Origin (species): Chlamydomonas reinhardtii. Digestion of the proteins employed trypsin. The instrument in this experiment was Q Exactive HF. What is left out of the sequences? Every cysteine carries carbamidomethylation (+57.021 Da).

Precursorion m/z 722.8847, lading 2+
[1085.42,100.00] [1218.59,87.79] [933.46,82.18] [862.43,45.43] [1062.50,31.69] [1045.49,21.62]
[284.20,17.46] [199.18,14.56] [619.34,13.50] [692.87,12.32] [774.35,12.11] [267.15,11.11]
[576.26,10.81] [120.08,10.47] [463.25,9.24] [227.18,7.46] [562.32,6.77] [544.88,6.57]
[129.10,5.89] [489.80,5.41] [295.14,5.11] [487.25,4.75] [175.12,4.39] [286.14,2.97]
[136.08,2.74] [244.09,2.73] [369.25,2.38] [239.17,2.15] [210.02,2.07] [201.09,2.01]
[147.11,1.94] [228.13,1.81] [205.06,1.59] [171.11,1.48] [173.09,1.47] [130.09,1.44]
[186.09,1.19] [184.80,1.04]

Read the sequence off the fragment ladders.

Neutral mass 1443.755 Da (precursor m/z 722.8847, 2+).

Start at 19.018 (water plus a proton) and follow the y series from the C-terminus:
y1 147.11: +128.09 = K
y 463.25: +316.14 = a gap that could be C(+57.02) + R
y 562.32: +99.07 = V
y 619.34: +57.02 = G
y 862.43: +243.09 = a gap that could be D + Q, or E + N, or G + W
y 933.46: +71.03 = A
y 1062.50: +129.04 = E
y 1218.59: +156.09 = a gap that could be R, or G + V
End of the y ladder to MH+: 226.17 = a mass that would fit L/I + L/I

b ions: N-terminus first, starting mass one proton (1.007):
b2 227.18: +226.17 = a mass that would fit L/I + L/I
b3 284.20: +57.02 = G

Joining the ladders at b 284.20 and y 1062.50: 99.07 = V

These steps get as far as [gap 226.17]GVEA[gap 243.09]GV[gap 316.14]K, leaving the gaps open.

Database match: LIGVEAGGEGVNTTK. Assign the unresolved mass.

LI accounts for the 226.17 gap (calc. 226.168).
GGE accounts for the 243.09 gap (calc. 243.086).
NTT accounts for the 316.14 gap (calc. 316.138).
The peptide's calculated mass is 1443.757 Da.

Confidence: 99%
Marked peaks: {"129.10": "y1-H2O", "130.09": "y1-NH3", "147.11": "y1", "171.11": "internal-IG", "173.09": "internal-EA-CO", "186.09": "internal-AGG", "199.18": "a2", "201.09": "internal-EA", "227.18": "b2", "244.09": "internal-GGE", "284.20": "b3", "286.14": "internal-GVE", "463.25": "y4", "562.32": "y5", "619.34": "y6", "862.43": "y9", "933.46": "y10", "1062.50": "y11", "1218.59": "y13"}